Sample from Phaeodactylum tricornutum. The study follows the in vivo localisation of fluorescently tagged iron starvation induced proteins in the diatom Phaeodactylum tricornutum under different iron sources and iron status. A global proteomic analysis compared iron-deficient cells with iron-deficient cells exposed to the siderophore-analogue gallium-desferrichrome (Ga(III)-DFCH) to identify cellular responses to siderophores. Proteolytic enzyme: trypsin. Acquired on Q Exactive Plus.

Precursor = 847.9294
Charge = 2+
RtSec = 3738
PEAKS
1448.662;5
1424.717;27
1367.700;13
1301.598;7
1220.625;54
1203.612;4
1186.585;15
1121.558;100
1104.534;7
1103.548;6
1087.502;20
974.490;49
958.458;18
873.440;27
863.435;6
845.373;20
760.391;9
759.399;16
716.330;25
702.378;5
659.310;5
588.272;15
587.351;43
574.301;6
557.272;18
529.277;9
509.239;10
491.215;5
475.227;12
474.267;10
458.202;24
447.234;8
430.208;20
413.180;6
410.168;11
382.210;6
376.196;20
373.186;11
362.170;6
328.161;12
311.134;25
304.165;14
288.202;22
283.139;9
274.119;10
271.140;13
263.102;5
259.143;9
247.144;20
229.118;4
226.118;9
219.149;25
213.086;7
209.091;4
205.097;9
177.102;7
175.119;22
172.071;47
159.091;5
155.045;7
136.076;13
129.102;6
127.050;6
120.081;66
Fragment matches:
y1 +R 175.119
y2 +I 288.202
y4 +GE 474.267
y5 +L 587.351
y6 +D 702.378
y7 +G 759.399
y8 +N 873.440
y9 +T 974.490
y10 +F 1121.558
y11 +V 1220.625
y12 +F 1367.700
y13 +G 1424.717
b2 +GN 172.071
b3 +V 271.140
b4 +G 328.161
b5 +F 475.227
b6 +V 574.301
y10-H2O 1103.548
y10-NH3 1104.534
b2-NH3 155.045
b4-NH3 311.134
b5-NH3 458.202
b6-NH3 557.272
a5 447.234
internal GF-CO 177.102
internal GF 205.097
internal FV-CO 219.149
internal DL 229.118
internal FV 247.144
internal VGF 304.165
immonium F 120.081
Sequences that fit:
1. GNVGFVFTNGDLGEIR (firm)
Modified residues: none; Mass error: +1.1 ppm; Explained intensity: 68%; Source protein: Large ribosomal subunit protein uL10-like insertion domain-containing protein (PTTT1_LOCUS16988, A0A8J9X1H6); Position in protein: 84-99; Species: Phaeodactylum tricornutum; Neutral mass: 1693.844 Da; Order taken from the database: G1-N2, G13-E14